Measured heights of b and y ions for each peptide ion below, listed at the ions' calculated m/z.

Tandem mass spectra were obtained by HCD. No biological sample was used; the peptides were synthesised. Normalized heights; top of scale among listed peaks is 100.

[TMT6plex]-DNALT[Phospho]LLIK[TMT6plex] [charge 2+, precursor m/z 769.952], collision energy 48
(345.1971,84%) b1
(376.2757,100%) y1
(459.2401,98%) b2
(489.3598,39%) y2
(530.2772,82%) b3
(602.4438,19%) y3
(643.3613,32%) b4
(715.5280,11%) y4

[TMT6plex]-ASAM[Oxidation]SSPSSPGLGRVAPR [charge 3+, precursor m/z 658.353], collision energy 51
(172.1080,10%) y3(2+)
(175.1190,49%) y1
(272.1717,28%) y2
(299.6928,2%) y5(2+)
(301.2073,51%) b1
(328.2036,2%) y6(2+)
(343.2088,21%) y3
(384.7456,2%) y7(2+)
(388.2393,65%) b2
(413.2563,3%) y8(2+)
(442.2773,22%) y4
(459.2765,100%) b3
(461.7827,22%) y9(2+)
(505.2987,9%) y10(2+)
(548.8147,2%) y11(2+)
(597.3411,15%) y12(2+)
(606.3119,7%) b4
(640.8571,11%) y13(2+)
(655.3998,2%) y6
(684.3731,3%) y14(2+)
(780.3759,2%) b6
(825.5054,2%) y8
(922.5581,7%) y9
(1096.6222,2%) y11
(1193.6749,3%) y12

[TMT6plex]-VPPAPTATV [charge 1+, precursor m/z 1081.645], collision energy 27
(329.2386,12%) b1
(426.2914,3%) b2
(488.2715,4%) y5
(594.3813,10%) b4
(656.3614,2%) y7
(753.4141,100%) y8
(792.4817,1%) b6
(863.5188,2%) b7
(964.5665,2%) b8

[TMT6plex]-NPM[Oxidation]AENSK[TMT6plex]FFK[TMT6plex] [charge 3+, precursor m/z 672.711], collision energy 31
(344.2131,100%) b1
(376.2757,17%) y1
(441.2659,2%) b2
(514.3389,12%) y4(2+)
(523.3442,14%) y2
(557.8549,10%) y5(2+)
(588.3013,3%) b3
(614.8763,24%) y6(2+)
(659.3384,3%) b4
(670.4125,17%) y3
(673.8606,81%) b8(2+)
(679.3976,9%) y7(2+)
(714.9162,19%) y8(2+)
(747.3948,7%) b9(2+)
(788.3810,5%) b5
(820.9290,7%) b10(2+)
(836.9603,55%) y10(2+)
(902.4240,2%) b6
(1114.7025,2%) y5
(1640.8507,2%) b10

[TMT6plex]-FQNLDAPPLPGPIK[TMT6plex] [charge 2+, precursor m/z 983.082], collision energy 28
(376.2757,31%) y1
(377.2386,7%) b1
(505.2972,10%) b2
(524.3419,12%) y8(2+)
(586.4125,11%) y3
(619.3401,8%) b3
(643.4340,6%) y4
(732.4242,13%) b4
(740.4868,100%) y5
(847.4511,76%) b5
(853.5709,4%) y6
(918.4882,93%) b6
(950.6236,12%) y7
(1015.5410,9%) b7
(1047.6764,76%) y8
(1118.7135,39%) y9
(1225.6779,40%) b9
(1233.7405,8%) y10
(1379.7521,4%) b11
(1460.8674,5%) y12
(1589.8889,5%) b13

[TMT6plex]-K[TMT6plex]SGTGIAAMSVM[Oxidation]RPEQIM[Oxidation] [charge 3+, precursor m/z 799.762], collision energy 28
(166.0532,24%) y1
(279.1373,15%) y2
(294.2177,3%) b1(2+)
(337.7337,2%) b2(2+)
(366.2444,5%) b3(2+)
(407.1959,3%) y3
(416.7683,7%) b4(2+)
(445.2790,16%) b5(2+)
(501.8210,52%) b6(2+)
(537.3396,73%) b7(2+)
(572.8582,100%) b8(2+)
(587.4281,3%) b1
(633.2913,13%) y5
(638.3784,61%) b9(2+)
(681.8944,38%) b10(2+)
(731.4286,19%) b11(2+)
(789.3923,12%) y6
(804.9463,12%) b12(2+)
(882.9969,15%) b13(2+)
(936.4277,9%) y7
(996.0446,7%) b15(2+)
(1002.6348,5%) b6
(1035.4962,5%) y8
(1060.0739,15%) b16(2+)
(1073.6719,5%) b7
(1116.6158,14%) b17(2+)
(1122.5282,17%) y9
(1144.7090,4%) b8
(1253.5687,7%) y10
(1324.6058,4%) y11
(1395.6429,3%) y12

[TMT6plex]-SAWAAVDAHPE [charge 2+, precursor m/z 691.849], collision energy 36
(148.0604,1%) y1
(245.1132,100%) y2
(317.2022,6%) b1
(382.1721,7%) y3
(388.2393,10%) b2
(453.2092,5%) y4
(569.7958,7%) b9(2+)
(574.3187,10%) b3
(645.3558,19%) b4
(716.3929,23%) b5
(815.4613,8%) b6
(930.4882,33%) b7
(1001.5254,28%) b8
(1138.5842,2%) b9

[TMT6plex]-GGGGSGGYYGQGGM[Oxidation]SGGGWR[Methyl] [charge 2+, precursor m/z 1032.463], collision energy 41
(189.1346,100%) y1
(287.1917,38%) b1
(344.2131,27%) b2
(375.2139,7%) y2
(401.2346,23%) b3
(432.2354,9%) y3
(458.2561,30%) b4
(489.2568,11%) y4
(545.2881,33%) b5
(546.2783,73%) y5
(602.3096,36%) b6
(633.3104,36%) y6
(659.3310,95%) b7
(822.3943,91%) b8
(985.4577,41%) b9
(1042.4791,27%) b10
(1170.5377,21%) b11
(1227.5592,10%) b12
(1284.5807,13%) b13